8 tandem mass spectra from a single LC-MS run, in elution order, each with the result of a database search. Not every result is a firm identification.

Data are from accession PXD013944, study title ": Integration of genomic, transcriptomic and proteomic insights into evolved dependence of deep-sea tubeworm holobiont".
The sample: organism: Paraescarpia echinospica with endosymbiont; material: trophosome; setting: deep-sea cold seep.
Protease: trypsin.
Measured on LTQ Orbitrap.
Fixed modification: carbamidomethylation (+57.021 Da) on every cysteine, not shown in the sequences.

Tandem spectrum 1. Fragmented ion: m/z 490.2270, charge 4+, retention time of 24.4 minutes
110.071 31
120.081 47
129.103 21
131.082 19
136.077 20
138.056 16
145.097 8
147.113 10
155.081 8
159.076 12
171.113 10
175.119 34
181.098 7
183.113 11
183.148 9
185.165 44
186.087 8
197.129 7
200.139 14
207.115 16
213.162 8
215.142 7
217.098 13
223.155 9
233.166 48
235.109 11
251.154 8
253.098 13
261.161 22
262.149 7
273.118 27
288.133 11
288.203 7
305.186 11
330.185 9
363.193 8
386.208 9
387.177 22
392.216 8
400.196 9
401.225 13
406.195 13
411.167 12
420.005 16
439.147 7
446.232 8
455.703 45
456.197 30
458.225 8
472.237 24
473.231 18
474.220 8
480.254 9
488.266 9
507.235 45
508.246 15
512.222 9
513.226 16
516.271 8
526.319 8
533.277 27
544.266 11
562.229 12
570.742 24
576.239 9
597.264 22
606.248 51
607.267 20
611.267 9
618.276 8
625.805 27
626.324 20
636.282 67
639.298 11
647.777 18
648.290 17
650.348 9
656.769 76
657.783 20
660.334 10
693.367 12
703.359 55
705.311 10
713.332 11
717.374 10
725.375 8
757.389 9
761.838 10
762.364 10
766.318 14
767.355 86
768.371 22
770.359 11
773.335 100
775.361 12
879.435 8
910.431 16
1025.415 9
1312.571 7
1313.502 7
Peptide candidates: not identified

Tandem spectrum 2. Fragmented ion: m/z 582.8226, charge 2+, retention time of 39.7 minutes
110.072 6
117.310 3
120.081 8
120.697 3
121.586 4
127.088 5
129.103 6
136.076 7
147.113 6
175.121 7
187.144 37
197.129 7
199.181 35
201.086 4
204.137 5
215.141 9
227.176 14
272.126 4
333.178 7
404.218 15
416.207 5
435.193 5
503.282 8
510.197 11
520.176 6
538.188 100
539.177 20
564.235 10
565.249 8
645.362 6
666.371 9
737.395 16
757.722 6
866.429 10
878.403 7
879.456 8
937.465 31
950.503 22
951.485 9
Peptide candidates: none found

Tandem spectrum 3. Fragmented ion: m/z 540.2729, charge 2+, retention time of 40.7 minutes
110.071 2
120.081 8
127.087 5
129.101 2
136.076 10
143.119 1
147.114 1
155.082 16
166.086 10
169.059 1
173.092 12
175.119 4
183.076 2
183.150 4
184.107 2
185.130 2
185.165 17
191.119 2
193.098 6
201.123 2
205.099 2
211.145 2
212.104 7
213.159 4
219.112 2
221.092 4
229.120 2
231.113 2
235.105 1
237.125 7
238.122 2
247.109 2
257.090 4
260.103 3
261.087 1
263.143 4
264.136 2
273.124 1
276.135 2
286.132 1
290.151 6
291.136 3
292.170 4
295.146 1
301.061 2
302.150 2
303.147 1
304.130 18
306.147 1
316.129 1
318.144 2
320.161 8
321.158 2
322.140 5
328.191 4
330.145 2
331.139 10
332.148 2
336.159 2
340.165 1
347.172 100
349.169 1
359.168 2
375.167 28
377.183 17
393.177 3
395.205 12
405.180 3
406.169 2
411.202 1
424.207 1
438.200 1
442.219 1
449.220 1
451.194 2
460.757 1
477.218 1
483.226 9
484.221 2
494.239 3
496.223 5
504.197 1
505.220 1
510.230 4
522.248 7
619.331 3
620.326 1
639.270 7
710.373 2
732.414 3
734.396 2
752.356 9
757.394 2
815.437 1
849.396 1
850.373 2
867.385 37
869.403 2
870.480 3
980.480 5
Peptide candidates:
* VIDIEDGYR [highly likely, 95%]
Peaks accounted for:
175.12,y1
395.21,y3
510.23,y4
639.27,y5
752.36,y6
867.39,y7
980.48,y8
213.16,b2
328.19,b3
321.16,y2-NH3
247.11,y4-NH3²⁺
850.37,y7-NH3
185.17,a2
136.08,imm(Y)

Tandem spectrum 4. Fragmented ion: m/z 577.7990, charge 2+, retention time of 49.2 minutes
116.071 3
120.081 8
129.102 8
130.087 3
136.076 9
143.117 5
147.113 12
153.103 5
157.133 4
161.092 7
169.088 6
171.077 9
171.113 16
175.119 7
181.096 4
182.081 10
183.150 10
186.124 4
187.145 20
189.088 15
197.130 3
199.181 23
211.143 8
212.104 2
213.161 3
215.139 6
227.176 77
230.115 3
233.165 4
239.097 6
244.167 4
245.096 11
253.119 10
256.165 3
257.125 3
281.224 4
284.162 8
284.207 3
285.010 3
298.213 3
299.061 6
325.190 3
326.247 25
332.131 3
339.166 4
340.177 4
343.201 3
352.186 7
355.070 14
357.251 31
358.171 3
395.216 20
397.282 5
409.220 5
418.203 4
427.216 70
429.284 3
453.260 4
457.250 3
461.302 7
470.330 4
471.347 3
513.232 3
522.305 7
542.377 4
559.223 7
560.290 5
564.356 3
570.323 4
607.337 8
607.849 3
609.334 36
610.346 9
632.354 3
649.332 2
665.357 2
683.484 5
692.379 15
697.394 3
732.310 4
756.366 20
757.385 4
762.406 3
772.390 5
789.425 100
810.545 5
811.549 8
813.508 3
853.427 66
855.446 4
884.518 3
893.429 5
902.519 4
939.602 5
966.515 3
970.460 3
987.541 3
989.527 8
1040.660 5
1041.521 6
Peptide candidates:
* STIPM(+15.99)SLSFR [almost certain, 98%]
Peaks accounted for:
175.12,y1
409.22,y3
522.31,y4
609.33,y5
756.37,y6
853.43,y7
427.22,y7²⁺
966.52,y8
189.09,b2
692.38,y6-CH4SO
789.43,y7-CH4SO
395.22,y7-CH4SO²⁺
171.08,b2-H2O
284.16,b3-H2O
161.09,a2
332.13,internal-PM(+15.99)S
120.08,imm(F)
Probably co-isolated: ITQQVLIPIK, charge 2, m/z 576.87; its peaks: y1 147.11, b2 215.14, b3 343.20, y3 357.25, b5 570.32, y7 810.55

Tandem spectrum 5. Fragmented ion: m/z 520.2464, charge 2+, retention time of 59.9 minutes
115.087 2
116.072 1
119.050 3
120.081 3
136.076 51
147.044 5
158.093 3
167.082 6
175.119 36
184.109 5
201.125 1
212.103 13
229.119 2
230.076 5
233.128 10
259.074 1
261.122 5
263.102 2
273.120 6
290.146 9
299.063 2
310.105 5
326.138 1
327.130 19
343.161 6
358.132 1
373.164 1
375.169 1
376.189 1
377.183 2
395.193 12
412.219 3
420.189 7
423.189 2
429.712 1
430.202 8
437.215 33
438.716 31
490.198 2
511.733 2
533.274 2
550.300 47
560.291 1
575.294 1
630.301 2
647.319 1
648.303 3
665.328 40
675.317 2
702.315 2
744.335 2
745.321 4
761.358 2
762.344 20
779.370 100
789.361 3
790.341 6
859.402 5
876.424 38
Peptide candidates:
* IM(+15.99)NDVEFR [about even, 55%]
Peaks accounted for:
175.12,y1
550.30,y4
665.33,y5
779.37,y6
375.17,b3
490.20,b4
158.09,y1-NH3
533.27,y4-NH3
647.32,y5-H2O
648.30,y5-NH3
761.36,y6-H2O
762.34,y6-NH3
511.73,parent-NH3²⁺
201.13,internal-VE-CO
229.12,internal-VE
230.08,internal-ND
376.19,internal-VEF
120.08,imm(F)

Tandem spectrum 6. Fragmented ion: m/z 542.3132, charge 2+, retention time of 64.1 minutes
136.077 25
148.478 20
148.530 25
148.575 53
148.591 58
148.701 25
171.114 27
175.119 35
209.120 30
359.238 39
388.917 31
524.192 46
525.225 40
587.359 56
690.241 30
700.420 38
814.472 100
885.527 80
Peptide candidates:
* TPANLLDALR [highly likely, 90%]
Peaks accounted for:
175.12,y1
359.24,y3
587.36,y5
814.47,y7
885.53,y8
171.11,a2

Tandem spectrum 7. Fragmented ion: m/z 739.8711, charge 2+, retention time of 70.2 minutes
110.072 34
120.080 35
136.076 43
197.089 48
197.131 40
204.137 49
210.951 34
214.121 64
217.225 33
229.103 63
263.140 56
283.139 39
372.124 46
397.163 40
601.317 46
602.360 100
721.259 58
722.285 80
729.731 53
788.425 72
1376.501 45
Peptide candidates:
* VNSFDQWGVELGK [highly likely, 85%]
Peaks accounted for:
204.14,y2
602.36,y6
788.43,y7
214.12,b2
197.09,b2-NH3
283.14,b3-H2O
120.08,imm(F)

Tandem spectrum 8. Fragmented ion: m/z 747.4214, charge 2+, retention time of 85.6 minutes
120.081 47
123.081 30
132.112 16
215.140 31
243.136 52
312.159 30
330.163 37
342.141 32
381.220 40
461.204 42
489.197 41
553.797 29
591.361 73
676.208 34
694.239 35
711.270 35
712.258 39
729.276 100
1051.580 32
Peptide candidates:
* IESILM(+15.99)SLPLYAK [more likely than not, 80%]
Peaks accounted for:
381.22,y3
591.36,y5
1051.58,y9
243.14,b2
330.16,b3
312.16,b3-H2O
215.14,a2